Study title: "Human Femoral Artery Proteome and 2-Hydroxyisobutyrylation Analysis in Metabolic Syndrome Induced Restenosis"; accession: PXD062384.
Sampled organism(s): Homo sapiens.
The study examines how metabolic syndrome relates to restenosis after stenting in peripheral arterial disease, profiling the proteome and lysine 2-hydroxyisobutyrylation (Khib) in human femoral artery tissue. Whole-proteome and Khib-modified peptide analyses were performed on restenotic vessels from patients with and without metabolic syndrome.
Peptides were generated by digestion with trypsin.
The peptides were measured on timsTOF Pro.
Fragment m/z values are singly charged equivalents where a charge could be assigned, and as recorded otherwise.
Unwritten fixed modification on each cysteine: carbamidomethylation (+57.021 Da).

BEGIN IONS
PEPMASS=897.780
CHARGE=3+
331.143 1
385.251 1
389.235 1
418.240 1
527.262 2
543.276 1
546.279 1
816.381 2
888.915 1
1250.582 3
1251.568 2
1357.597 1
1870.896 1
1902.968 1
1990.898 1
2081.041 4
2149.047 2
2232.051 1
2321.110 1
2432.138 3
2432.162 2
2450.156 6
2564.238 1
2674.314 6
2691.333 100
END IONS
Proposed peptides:
* KLEGDASDFHEQIADLQAQIAELK with a sodium ion in place of a proton (+21.982 Da) (unlocalised), tentative
Assigned peaks:
389.235 y3
543.276 b5
816.381 b8
1357.597 b12
1990.898 b18
2149.047 y19
2232.051 b20
2321.110 y21
2432.138 b22
2450.156 y22
2691.333 parent